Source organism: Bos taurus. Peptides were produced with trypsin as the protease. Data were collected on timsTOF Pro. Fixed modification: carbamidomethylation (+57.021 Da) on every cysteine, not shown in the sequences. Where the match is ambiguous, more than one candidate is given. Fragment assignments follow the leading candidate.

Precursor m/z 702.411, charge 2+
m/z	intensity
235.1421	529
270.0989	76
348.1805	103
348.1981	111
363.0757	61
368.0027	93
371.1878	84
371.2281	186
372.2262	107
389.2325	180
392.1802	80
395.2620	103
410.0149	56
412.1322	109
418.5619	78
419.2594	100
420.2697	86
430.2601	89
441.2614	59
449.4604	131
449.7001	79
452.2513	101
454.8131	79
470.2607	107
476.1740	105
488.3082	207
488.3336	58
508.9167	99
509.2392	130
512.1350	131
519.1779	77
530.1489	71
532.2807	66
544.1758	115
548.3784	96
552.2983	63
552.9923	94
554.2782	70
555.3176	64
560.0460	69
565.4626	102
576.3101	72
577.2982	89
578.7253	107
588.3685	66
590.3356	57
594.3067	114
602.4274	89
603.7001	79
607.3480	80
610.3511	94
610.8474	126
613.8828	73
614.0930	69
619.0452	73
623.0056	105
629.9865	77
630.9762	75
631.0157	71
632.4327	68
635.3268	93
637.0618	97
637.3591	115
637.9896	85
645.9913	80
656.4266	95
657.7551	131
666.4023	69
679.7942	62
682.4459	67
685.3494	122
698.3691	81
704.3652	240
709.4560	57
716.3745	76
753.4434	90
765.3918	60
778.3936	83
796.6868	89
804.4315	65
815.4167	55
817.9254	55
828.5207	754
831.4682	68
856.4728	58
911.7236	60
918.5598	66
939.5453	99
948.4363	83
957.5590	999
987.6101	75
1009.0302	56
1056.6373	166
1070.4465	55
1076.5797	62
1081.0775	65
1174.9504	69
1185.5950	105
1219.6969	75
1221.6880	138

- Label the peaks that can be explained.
  348.1981 = b3 | 371.2281 = y3-H2O | 389.2325 = y3 | 392.1802 = internal YVE | 470.2607 = internal VEQL | 488.3082 = y4 | 576.3101 = b5 | 610.3511 = y10²⁺ | 610.8474 = y10²⁺+i | 637.3591 = y11-NH3²⁺ | 682.4459 = y6-H2O | 704.3652 = b6 | 828.5207 = y7 | 939.5453 = y8-H2O | 957.5590 = y8 | 1056.6373 = y9 | 1219.6969 = y10

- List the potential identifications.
  LAYVEQLVVELK, 0.99

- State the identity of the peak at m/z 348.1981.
  m/z 348.1981 represents b3, namely the first 3 residues (LAY), charge 1+.